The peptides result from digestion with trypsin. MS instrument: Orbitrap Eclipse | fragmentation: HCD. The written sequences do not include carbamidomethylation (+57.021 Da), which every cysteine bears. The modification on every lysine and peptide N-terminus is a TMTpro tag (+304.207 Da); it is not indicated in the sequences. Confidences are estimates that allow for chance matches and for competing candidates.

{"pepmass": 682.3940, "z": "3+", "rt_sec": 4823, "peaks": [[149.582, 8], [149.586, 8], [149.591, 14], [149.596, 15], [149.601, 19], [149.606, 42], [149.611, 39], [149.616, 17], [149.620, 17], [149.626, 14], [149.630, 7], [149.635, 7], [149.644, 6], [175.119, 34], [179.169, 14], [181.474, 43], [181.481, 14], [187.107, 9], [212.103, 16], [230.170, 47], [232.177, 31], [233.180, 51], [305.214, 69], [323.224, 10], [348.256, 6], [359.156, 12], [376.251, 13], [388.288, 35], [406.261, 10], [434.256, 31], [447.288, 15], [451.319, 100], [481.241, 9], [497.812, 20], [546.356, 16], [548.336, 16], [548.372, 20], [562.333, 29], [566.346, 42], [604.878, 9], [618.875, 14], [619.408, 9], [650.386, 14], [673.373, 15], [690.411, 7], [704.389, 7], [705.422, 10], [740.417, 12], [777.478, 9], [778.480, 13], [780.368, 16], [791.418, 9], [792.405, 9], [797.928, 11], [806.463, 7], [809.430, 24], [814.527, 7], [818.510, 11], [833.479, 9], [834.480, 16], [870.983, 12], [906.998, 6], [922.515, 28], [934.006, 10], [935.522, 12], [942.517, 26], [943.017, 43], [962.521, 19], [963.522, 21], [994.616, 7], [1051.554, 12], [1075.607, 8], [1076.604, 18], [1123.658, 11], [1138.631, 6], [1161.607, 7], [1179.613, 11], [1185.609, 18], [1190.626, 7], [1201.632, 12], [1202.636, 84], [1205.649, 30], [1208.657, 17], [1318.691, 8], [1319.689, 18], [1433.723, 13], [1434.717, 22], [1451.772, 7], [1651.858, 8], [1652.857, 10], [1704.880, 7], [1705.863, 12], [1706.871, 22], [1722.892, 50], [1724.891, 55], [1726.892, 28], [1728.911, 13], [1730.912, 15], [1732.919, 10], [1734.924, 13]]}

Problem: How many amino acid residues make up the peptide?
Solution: It has 9 residues.

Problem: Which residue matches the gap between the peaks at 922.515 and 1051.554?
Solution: The spacing of 129.039 matches glutamate (E), whose residue mass is 129.043.

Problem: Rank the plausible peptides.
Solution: EKQELQDDK (prob. 99%)

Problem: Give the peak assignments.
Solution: 305.214 = whole tag | 406.261 = a1 | 434.256 = b1 | 451.319 = y1 | 497.812 = b3(2+) | 548.336 = y2-H2O | 562.333 = b4(2+) | 566.346 = y2 | 618.875 = b5(2+) | 690.411 = KQE internal | 740.417 = b7(2+) | 791.418 = y4-H2O | 792.405 = y4-NH3 | 797.928 = b8(2+) | 806.463 = y8(2+) | 809.430 = y4 | 922.515 = y5 | 994.616 = b3 | 1051.554 = y6 | 1123.658 = b4 | 1161.607 = y7-H2O | 1179.613 = y7

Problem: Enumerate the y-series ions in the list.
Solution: y1, y2, y4, y5, y6, y7 and y8.

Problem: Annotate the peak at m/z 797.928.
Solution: At m/z 797.928: b8(2+), corresponding to the first 8 residues (EKQELQDD), charge 2+.

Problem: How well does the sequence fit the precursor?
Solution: Theoretical m/z 682.3947; mass error -1.0 ppm.

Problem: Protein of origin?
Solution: Nucleoprotein TPR (TPR, P12270, Homo sapiens), residues 1014 to 1022 (other genes whose proteins hold it: 1).